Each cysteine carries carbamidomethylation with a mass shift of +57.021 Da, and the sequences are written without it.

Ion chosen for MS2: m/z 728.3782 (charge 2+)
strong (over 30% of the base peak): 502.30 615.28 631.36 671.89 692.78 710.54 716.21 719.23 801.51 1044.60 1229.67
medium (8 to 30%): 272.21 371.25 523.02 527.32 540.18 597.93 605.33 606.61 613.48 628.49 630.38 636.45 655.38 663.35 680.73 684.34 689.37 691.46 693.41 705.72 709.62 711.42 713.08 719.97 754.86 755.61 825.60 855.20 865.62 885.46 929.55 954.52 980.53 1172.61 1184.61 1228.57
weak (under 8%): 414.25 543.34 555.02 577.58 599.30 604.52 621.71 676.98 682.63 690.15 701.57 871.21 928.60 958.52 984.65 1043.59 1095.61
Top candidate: IIGQDQAVEMVSR[Label:13C(6)15N(4)] - 99%
Modified residues: a heavy SILAC label on R13; Explained intensity: 51%; Residues the ladder does not order: A7-V8, S12-R13
Assigned peaks: 272.21 [y2], 371.25 [y3], 502.30 [y4], 523.02 [y9(2+)], 527.32 [b5], 615.28 [y11(2+)], 631.36 [y5], 655.38 [b6], 671.89 [y12(2+)], 719.23 [precursor-18(2+)], 801.51 [y7], 825.60 [b8], 929.55 [y8], 954.52 [b9], 1044.60 [y9], 1172.61 [y10], 1184.61 [b11], 1229.67 [y11]

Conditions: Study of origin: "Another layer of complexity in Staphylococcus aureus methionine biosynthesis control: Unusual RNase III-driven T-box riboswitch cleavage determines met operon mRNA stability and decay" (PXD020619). Species: Staphylococcus aureus subsp. aureus str. Newman. Proteolysis: trypsin. Note that fragmentation was by CID. MS2 resolution: low (0.5 m/z tolerance).